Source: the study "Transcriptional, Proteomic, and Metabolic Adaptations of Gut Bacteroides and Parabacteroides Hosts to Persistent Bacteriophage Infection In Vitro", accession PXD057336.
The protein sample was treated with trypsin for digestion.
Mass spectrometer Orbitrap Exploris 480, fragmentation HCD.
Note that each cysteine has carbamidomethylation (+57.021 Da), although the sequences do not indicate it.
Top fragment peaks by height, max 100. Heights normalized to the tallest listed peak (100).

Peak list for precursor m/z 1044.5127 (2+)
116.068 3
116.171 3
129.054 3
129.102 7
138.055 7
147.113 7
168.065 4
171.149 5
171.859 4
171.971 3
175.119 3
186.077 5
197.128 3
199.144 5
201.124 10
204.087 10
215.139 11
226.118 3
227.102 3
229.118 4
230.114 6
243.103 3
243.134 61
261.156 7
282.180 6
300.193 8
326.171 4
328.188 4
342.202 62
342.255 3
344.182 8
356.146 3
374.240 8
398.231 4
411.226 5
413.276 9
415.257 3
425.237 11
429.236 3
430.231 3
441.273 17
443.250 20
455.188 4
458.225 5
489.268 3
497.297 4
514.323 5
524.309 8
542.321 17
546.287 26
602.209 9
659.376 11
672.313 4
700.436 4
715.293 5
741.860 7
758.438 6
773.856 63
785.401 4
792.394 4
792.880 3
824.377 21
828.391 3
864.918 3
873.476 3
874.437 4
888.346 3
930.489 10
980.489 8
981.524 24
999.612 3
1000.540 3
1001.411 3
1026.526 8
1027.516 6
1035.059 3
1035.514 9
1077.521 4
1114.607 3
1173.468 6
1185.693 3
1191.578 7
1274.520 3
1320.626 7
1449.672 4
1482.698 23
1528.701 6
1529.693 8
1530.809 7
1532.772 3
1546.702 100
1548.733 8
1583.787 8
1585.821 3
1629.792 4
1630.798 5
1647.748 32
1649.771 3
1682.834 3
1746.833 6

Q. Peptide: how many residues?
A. Residue count: 19.

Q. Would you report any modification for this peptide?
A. Yes, specifically oxidation on M10.

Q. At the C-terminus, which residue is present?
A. The residue is lysine (K).

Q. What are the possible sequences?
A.
* LEVVTPEENM(+15.99)GDVIGDLNK (very high)

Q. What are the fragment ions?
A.
129.102 → y1-H2O
147.113 → y1
171.149 → int VV-CO
199.144 → int VV
201.124 → int VT
215.139 → a2
227.102 → int PE
229.118 → int EV
243.134 → b2
261.156 → y2
282.180 → int VVT-H2O
300.193 → int VVT
328.188 → int EVV
342.202 → b3
356.146 → int PEE
374.240 → y3
413.276 → a4
429.236 → int EVVT
441.273 → b4
489.268 → y4
514.323 → a5
524.309 → b5-H2O
542.321 → b5
546.287 → y5
659.376 → y6
741.860 → y14-CH4SO²⁺
758.438 → y7
773.856 → y14²⁺
824.377 → y15²⁺
864.918 → y16-H2O²⁺
873.476 → y8
930.489 → y9
1035.514 → prec-H2O²⁺
1077.521 → y10
1191.578 → y11
1320.626 → y12
1449.672 → y13
1528.701 → y14-H2O
1529.693 → y14-NH3
1546.702 → y14
1647.748 → y15
1682.834 → y16-CH4SO
1746.833 → y16

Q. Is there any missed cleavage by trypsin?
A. Zero missed sites.

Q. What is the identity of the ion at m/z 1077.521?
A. m/z 1077.521: y10, the last 10 residues (MGDVIGDLNK), charge 1+.

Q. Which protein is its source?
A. Elongation factor G (fusA, Q8A474, Bacteroides thetaiotaomicron), residues 614 to 632; number of other genes with the same peptide: 3.